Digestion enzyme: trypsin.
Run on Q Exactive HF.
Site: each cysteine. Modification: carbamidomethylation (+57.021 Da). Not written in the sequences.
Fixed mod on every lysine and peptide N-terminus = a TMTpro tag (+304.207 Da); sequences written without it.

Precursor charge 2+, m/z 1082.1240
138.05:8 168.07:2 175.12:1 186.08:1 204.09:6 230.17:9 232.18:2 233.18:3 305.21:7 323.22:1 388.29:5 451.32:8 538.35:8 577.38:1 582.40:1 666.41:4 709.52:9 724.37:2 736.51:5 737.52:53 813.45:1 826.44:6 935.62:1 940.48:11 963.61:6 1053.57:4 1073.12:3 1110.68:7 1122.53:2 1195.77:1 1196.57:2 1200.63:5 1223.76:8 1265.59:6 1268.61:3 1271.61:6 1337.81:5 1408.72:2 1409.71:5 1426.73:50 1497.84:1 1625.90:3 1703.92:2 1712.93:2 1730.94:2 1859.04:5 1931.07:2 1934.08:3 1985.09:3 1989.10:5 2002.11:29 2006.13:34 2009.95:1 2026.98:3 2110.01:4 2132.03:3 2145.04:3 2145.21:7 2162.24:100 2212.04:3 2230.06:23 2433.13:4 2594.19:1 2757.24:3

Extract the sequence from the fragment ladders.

The precursor has m/z 1082.1240 and charge 2+, which gives a neutral mass of 2162.233 Da.

The y-ion series, read from the C-terminus, with a start of 19.018 (water plus a proton):
y1 451.32: +432.30 = K(+304.21)
y2 538.35: +87.03 = S
y3 666.41: +128.06 = Q
y4 826.44: +160.03 = C(+57.02)
y5 940.48: +114.04 = N
y6 1053.57: +113.09 = L/I
y7 1200.63: +147.06 = F
y9 1426.73: +226.10 = a gap consistent with E + P
From the final y ion to the full peptide (MH+): 736.51 = K(+304.21) with the terminal +304.21

From a start of one proton (1.007), the b ions read from the N-terminal end:
b1 737.52: +736.51 = K(+304.21) with the terminal +304.21
b3 963.61: +226.09 = a gap consistent with E + P
b4 1110.68: +147.07 = F
b5 1223.76: +113.08 = L/I
b6 1337.81: +114.05 = N
b7 1497.84: +160.03 = C(+57.02)
b8 1625.90: +128.06 = Q
b9 1712.93: +87.03 = S
From the last b ion to the whole peptide (MH+, less water): 432.30 = K(+304.21)

From these steps alone: K[gap 226.09]FLNCQSK. I and L are not distinguished.

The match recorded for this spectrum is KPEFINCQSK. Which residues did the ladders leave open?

The gap of 226.09 is PE, calculated 226.095.
Whole peptide: calculated 2162.234 Da, measured 2162.233.

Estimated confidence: 0.99
Interpreted peaks: 451.32 -> y1 | 538.35 -> y2 | 666.41 -> y3 | 826.44 -> y4 | 940.48 -> y5 | 1053.57 -> y6 | 1200.63 -> y7 | 1426.73 -> y9 | 737.52 -> b1 | 963.61 -> b3 | 1110.68 -> b4 | 1223.76 -> b5 | 1337.81 -> b6 | 1497.84 -> b7 | 1625.90 -> b8 | 813.45 -> b8^2 | 1712.93 -> b9 | 1408.72 -> y9-H2O | 1409.71 -> y9-NH3 | 709.52 -> a1 | 935.62 -> a3 | 1195.77 -> a5 | 1073.12 -> prec-H2O^2 | 305.21 -> cleaved tag